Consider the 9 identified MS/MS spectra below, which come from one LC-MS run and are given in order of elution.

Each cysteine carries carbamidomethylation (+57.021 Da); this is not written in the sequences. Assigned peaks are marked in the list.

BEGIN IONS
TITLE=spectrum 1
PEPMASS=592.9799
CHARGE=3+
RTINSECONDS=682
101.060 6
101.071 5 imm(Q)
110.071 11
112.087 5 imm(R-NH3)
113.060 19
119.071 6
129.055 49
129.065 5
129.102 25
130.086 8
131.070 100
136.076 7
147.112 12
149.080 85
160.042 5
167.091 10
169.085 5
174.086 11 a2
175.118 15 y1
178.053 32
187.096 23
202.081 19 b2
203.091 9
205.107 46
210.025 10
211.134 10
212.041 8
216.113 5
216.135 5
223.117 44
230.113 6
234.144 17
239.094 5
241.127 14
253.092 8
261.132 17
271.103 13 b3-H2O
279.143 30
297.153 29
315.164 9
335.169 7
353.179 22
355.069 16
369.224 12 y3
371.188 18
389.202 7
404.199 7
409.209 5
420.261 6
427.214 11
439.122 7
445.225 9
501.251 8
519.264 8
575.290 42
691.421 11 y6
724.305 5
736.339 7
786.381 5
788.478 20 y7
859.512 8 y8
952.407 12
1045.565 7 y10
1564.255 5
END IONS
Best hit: NSSLTQTGEAPPPKPPR (confidence 90%)

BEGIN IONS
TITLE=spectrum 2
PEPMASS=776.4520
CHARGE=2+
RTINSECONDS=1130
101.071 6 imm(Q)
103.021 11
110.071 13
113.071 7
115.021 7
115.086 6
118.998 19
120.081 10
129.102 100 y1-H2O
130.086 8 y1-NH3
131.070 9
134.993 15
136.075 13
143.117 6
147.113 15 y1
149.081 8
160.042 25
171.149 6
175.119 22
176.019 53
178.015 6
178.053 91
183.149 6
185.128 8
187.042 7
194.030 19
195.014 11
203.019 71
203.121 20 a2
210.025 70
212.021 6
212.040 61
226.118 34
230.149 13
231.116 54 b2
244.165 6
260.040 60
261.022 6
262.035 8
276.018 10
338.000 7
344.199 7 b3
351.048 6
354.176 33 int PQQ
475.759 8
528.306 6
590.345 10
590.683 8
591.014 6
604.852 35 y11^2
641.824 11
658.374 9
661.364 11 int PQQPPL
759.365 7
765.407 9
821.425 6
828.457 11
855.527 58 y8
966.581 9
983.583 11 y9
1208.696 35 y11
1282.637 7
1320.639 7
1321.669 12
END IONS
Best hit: MVIPQQPPLTATKK (confidence 90%)

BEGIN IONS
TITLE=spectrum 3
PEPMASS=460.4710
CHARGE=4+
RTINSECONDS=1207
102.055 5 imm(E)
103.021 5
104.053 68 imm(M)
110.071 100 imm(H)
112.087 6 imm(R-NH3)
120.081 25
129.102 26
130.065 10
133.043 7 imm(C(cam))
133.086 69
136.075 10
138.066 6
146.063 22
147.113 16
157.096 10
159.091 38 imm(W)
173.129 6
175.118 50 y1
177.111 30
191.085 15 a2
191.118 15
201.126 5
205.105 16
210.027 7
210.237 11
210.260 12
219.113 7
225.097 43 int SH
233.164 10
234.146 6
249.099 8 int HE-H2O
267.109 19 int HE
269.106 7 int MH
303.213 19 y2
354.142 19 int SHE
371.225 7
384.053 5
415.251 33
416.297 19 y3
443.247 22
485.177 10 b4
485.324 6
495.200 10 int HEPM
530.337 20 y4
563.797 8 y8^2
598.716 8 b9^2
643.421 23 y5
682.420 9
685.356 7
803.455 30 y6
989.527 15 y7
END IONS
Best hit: MSHEPMHWCLNLKR (confidence 99%)

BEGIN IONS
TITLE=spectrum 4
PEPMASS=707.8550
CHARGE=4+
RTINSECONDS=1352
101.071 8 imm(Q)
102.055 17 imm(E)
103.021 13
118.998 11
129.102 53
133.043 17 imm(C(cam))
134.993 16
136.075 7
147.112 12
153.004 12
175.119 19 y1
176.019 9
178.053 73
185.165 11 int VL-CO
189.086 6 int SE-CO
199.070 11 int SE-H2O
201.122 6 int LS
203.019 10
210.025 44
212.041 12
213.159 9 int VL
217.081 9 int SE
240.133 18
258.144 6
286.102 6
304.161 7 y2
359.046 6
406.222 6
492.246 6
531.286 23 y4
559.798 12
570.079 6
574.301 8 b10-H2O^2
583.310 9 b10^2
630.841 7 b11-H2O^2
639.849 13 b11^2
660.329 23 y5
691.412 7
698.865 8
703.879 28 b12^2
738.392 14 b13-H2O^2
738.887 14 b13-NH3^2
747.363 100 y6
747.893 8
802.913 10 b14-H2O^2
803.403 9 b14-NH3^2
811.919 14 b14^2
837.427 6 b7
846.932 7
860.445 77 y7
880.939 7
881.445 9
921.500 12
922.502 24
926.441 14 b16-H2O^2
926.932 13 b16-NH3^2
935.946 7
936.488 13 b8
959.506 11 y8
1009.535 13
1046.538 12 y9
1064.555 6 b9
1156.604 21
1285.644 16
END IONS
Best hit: TTRVNQHVQTLQSECSVLSENLER (confidence 99%)

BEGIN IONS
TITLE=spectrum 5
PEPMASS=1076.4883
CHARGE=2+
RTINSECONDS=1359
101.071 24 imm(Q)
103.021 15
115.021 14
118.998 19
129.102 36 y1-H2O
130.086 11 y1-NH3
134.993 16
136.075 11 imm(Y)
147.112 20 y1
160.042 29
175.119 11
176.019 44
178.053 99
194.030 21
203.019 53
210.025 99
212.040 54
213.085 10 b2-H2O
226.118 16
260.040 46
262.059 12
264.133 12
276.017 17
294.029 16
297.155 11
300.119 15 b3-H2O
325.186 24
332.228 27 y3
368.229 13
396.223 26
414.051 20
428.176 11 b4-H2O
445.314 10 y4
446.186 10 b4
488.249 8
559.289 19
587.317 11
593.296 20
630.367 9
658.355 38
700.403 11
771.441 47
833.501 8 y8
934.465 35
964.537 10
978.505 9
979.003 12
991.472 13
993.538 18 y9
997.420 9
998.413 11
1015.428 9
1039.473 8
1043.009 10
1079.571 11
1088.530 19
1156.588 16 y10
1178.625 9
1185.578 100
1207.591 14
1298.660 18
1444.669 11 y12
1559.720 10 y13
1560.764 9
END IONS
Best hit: [Acetyl]-TSSQFDCQYCTSSLIGKK (confidence 90%)

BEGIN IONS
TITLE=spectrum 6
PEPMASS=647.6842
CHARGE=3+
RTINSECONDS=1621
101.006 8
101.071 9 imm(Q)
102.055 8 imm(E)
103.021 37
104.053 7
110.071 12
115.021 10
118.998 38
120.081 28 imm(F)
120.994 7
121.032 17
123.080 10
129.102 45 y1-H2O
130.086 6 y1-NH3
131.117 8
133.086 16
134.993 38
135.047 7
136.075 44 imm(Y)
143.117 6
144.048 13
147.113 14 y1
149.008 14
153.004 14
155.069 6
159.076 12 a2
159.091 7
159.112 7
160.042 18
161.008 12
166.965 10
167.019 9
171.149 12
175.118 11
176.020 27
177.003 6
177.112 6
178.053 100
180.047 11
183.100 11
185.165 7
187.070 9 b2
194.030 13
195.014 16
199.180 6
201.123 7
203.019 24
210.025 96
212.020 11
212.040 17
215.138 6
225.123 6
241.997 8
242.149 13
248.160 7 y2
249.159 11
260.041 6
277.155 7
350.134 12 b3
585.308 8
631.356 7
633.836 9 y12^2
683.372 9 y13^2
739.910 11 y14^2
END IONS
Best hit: GEYILVGGSDKQVSLFTK (confidence 90%)

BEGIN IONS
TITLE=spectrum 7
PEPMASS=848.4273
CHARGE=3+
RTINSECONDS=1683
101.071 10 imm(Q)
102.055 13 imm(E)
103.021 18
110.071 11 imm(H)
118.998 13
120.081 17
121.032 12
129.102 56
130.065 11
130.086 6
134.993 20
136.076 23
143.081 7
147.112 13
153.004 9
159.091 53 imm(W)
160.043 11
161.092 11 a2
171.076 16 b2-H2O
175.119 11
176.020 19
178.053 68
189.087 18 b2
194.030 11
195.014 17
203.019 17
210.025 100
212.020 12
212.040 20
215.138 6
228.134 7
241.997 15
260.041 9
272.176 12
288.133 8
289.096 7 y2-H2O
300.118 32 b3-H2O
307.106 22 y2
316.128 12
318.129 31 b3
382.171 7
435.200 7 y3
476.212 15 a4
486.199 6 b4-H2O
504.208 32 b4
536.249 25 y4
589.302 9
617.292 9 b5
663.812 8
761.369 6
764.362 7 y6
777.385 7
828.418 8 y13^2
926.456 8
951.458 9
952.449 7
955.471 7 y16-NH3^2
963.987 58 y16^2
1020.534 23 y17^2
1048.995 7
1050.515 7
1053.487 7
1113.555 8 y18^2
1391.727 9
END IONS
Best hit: TSEWIGTIVEQHREILDTKCQ (confidence 90%)

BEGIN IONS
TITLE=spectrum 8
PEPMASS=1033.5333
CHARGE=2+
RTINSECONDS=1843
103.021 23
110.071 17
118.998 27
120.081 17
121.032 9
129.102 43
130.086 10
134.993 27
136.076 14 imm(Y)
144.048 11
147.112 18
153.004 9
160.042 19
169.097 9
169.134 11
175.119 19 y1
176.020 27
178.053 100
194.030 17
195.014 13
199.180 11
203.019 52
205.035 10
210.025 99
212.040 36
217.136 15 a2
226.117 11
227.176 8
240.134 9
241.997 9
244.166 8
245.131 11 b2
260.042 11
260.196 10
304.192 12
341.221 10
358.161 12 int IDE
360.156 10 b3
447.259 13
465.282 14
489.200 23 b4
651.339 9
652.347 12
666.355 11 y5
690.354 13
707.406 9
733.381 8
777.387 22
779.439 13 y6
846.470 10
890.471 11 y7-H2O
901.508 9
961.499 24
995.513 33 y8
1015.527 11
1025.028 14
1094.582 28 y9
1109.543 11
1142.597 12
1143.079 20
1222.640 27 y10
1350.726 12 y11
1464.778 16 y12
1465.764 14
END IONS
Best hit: MIDELNKQVSELSQLYR (confidence 99%)

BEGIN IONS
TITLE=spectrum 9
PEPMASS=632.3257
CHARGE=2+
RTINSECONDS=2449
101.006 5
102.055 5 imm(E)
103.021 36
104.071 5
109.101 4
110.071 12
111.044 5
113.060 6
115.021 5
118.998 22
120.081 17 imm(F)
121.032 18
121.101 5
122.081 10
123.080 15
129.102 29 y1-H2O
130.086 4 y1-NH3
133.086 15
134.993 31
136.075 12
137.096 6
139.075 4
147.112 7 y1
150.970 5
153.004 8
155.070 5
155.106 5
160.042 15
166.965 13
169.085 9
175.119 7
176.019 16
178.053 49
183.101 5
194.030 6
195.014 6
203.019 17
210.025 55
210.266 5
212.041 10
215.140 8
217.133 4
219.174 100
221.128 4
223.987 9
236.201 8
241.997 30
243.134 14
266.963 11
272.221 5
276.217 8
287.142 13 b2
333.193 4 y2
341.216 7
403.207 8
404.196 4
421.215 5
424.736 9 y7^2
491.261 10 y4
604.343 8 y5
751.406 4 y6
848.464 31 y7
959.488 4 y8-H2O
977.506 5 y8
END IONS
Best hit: [Acetyl]-MIEPFLGTWK (confidence 90%)

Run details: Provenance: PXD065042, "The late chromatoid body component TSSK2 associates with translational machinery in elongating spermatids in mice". The sample originates from Mus musculus. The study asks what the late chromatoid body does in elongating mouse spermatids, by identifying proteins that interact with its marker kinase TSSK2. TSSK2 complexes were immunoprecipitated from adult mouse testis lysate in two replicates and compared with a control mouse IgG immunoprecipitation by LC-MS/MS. Experimental condition: strain: C57BL/6; material: testis lysate; treatment: anti-TSSK2 immunoprecipitation; extract: co-immunoprecipitation on Protein G beads. The peptides result from digestion with trypsin. MS2 spectra: HCD, acquired on Q Exactive HF.